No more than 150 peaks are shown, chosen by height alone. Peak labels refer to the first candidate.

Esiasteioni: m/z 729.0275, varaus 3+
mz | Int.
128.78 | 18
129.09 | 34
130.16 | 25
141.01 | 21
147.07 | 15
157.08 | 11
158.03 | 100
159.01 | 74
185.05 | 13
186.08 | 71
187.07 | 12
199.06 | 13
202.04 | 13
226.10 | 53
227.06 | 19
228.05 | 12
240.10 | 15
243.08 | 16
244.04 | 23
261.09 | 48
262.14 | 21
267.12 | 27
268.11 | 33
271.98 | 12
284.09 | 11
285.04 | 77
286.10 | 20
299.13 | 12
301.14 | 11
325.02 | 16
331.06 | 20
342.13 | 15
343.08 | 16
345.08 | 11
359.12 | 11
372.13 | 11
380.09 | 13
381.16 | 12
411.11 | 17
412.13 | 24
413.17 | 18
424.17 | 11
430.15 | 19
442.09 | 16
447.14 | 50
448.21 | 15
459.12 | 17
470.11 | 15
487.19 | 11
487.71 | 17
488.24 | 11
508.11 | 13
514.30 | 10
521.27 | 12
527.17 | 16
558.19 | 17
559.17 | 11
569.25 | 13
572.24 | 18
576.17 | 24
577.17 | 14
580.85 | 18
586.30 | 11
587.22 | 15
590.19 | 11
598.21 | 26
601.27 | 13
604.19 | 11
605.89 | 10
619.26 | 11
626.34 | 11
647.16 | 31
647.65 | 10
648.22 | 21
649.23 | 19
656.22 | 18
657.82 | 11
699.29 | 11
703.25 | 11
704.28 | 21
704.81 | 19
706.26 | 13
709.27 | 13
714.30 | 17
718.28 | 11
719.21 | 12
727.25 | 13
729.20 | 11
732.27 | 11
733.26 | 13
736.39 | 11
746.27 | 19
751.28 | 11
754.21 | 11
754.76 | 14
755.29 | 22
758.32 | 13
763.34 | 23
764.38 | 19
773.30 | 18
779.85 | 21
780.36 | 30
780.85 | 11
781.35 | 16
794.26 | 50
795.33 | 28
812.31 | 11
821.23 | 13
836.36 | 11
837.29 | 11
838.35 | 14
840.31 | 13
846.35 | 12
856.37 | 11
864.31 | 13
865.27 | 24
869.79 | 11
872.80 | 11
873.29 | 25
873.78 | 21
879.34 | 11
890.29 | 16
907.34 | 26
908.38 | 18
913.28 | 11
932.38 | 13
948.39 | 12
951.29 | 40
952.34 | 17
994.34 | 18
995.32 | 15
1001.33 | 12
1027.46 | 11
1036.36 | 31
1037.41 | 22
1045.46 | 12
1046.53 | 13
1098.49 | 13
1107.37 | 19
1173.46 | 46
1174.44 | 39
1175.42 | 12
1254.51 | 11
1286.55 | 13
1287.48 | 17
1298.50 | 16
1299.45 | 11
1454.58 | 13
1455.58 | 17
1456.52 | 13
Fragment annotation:
| m/z | ion |
|---|---|
| 147.07 | y1 |
| 261.09 | y2 |
| 447.14 | y3 |
| 576.17 | y4 |
| 647.16 | y5 |
| 794.26 | y6 |
| 907.34 | y7 |
| 1036.36 | y8 |
| 1173.46 | y9 |
| 587.22 | y9 2+ |
| 1286.55 | y10 |
| 872.80 | y14 2+ |
| 951.29 | y16 2+ |
| 186.08 | b2 |
| 285.04 | b3 |
| 342.13 | b4 |
| 869.79 | b16 2+ |
| 129.09 | y1-H2O |
| 243.08 | y2-H2O |
| 244.04 | y2-NH3 |
| 430.15 | y3-NH3 |
| 558.19 | y4-H2O |
| 890.29 | y7-NH3 |
| 325.02 | b4-NH3 |
| 754.21 | b8-NH3 |
| 158.03 | a2 |
| 159.01 | imm W |
| 448.21 | y3 isotope |
| 795.33 | y6 isotope |
| 908.38 | y7 isotope |
| 1037.41 | y8 isotope |
| 1174.44 | y9 isotope |
Candidate sequences:
- NAVGVSNEQLHEIFAEWNK 99%
Precursor mass error: +0.3 ppm
Bond coverage: 14 of 18
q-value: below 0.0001
Protein's organism: Trichodesmium erythraeum
Neutral mass: 2184.061 Da

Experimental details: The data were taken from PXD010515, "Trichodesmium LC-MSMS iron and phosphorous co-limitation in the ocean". The material is from Trichodesmium erythraeum IMS101. Conditions of this sample: strain: IMS101. Digestion of the proteins employed trypsin. Spectrometer: Orbitrap Fusion. Fragments were measured at unit resolution, so match them within 0.5 m/z.